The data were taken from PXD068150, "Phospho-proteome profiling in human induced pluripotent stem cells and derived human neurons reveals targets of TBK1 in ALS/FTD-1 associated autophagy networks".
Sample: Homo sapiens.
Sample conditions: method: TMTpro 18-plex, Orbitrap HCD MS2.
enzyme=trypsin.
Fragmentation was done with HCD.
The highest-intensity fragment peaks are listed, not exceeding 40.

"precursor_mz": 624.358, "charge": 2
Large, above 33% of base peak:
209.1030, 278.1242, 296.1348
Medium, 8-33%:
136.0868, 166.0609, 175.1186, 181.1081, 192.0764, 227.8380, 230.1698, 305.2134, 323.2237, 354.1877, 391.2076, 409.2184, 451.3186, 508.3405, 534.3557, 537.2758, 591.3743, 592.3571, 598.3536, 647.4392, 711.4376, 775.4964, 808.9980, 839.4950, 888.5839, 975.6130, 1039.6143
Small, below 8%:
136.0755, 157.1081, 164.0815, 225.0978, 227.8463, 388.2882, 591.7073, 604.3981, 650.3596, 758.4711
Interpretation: AHSIQIM[Oxidation]K[TMTpro], 0.99
Monoisotopic mass: 1246.7028 Da; Intensity explained: 68%; Backbone bonds with an ion: 6 of 7; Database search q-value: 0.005; Protein: Large ribosomal subunit protein eL20 (RPL18A, Q02543); Organism: Homo sapiens
Annotation: 451.3186 = y1 | 598.3536 = y2 | 711.4376 = y3 | 839.4950 = y4 | 1039.6143 = y6 | 209.1030 = b2 | 296.1348 = b3 | 409.2184 = b4 | 537.2758 = b5 | 650.3596 = b6 | 534.3557 = y2-CH4SO | 647.4392 = y3-CH4SO | 775.4964 = y4-CH4SO | 888.5839 = y5-CH4SO | 975.6130 = y6-CH4SO | 278.1242 = b3-H2O | 391.2076 = b4-H2O | 181.1081 = a2 | 592.3571 = p-CH4SO++ | 225.0978 = int(HS) | 305.2134 = cleaved tag